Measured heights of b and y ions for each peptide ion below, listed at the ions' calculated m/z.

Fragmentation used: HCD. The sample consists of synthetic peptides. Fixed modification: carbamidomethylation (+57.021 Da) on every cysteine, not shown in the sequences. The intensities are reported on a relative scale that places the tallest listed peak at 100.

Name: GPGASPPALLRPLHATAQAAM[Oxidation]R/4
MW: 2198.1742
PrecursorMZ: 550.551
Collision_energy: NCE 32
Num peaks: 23
155.081 27 b2
175.119 7 y1
212.103 22 b3
283.140 14 b4
370.172 5 b5
393.191 5 y3
464.229 8 y4
486.738 2 y9^2
578.326 29 y16^3
579.325 4 b18^3
591.806 2 y11^2
592.287 10 y5
610.677 100 y17^3
639.688 12 y18^3
663.324 12 y6
669.857 3 y12^2
726.399 7 y13^2
764.372 11 y7
782.941 5 y14^2
818.459 13 y15^2
866.986 68 y16^2
868.484 10 b18^2
915.512 13 y17^2

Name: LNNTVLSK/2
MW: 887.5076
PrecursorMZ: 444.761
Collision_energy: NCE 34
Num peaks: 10
147.113 73 y1
228.134 40 b2
234.145 100 y2
347.229 94 y3
443.225 7 b4
446.297 42 y4
542.293 7 b5
547.345 38 y5
661.388 70 y6
775.431 94 y7

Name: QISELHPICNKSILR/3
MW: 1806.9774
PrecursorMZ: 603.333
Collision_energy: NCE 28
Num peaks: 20
175.119 7 y1
242.150 7 b2
288.203 2 y2
308.711 1 y5^2
329.182 2 b3
401.287 2 y3
445.747 7 y7^2
488.319 14 y4
502.289 2 y8^2
550.816 75 y9^2
616.414 4 y5
619.345 26 y10^2
675.887 12 y11^2
730.457 4 y6
740.409 7 y12^2
783.925 100 y13^2
840.467 9 y14^2
890.488 11 y7
1003.572 3 y8
1100.625 20 y9

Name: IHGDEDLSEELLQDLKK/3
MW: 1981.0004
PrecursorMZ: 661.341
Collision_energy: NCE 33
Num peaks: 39
147.113 21 y1
251.150 71 b2
275.208 26 y2
308.172 7 b3
334.138 5 b6^2
372.734 9 y6^2
388.292 27 y3
390.680 5 b7^2
423.199 5 b4
429.276 10 y7^2
434.196 7 b8^2
493.798 4 y8^2
498.717 4 b9^2
503.319 32 y4
552.241 10 b5
558.319 6 y9^2
563.238 9 b10^2
601.835 10 y10^2
619.780 3 b11^2
631.377 62 y5
658.377 6 y11^2
667.268 92 b6
715.891 2 y12^2
744.461 100 y6
780.352 53 b7
837.925 2 y14^2
857.545 57 y7
866.436 29 y15^2
867.384 26 b8
934.965 7 y16^2
986.588 45 y8
996.427 31 b9
1115.631 28 y9
1125.469 50 b10
1202.663 29 y10
1238.554 16 b11
1315.747 3 y11
1351.638 1 b12
1430.774 1 y12

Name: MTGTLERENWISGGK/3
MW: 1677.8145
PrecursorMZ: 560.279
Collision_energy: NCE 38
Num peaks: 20
131.081 6 y3^2
147.113 28 y1
204.134 36 y2
233.095 17 b2
261.156 52 y3
348.188 100 y4
461.272 18 y5
523.773 4 y9^2
588.294 5 y10^2
644.836 7 y11^2
647.351 6 y6
695.360 4 y12^2
723.870 24 y13^2
761.394 2 y7
774.394 17 y14^2
890.437 3 y8
918.435 1 b8
1046.538 2 y9
1175.580 2 y10
1288.664 3 y11